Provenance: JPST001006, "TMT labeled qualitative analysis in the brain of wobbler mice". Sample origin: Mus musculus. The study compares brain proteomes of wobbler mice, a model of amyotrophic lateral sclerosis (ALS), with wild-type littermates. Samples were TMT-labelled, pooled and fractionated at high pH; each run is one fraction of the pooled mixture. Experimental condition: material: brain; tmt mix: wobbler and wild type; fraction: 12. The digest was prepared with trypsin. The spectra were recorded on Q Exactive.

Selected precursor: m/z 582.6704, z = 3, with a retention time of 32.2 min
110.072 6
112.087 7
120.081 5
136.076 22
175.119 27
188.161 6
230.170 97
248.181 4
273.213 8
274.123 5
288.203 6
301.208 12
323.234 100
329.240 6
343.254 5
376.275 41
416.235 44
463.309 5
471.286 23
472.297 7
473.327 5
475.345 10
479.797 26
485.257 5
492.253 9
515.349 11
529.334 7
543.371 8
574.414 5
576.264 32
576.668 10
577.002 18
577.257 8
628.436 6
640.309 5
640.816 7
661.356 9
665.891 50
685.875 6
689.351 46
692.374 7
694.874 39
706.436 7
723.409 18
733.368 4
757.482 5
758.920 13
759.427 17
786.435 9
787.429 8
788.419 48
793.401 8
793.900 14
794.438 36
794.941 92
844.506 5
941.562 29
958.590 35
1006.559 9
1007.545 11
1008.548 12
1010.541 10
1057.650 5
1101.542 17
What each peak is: 112.087 is imm(R-NH3) | 230.170 is cleaved tag | 273.213 is a1 | 274.123 is C[+57.0215]L internal | 301.208 is b1 | 323.234 is y3²⁺ | 376.275 is y1 | 416.235 is b2 | 471.286 is y6-NH3²⁺ | 479.797 is y6²⁺ | 515.349 is y2-NH3 | 529.334 is y7²⁺ | 576.264 is b3 | 576.668 is prec-H2O³⁺ | 577.002 is prec-NH3³⁺ | 628.436 is y3-NH3 | 661.356 is a4 | 665.891 is y9²⁺ | 685.875 is b10²⁺ | 689.351 is b4 | 723.409 is y10²⁺ | 757.482 is y4-NH3 | 788.419 is b5 | 844.506 is y5-NH3 | 941.562 is y6-NH3 | 958.590 is y6 | 1057.650 is y7 | 1101.542 is b8
Ranked matches:
1) [+229.1629]-ADC[+57.0215]LVPSEIRK[+229.1629]: high
Elemental formula: C70[13C]8H134N18[15N]2O22S
Mass error: -1.0 ppm
Cleavages seen: 7 of 10
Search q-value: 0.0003
Measured neutral mass: 1744.989 Da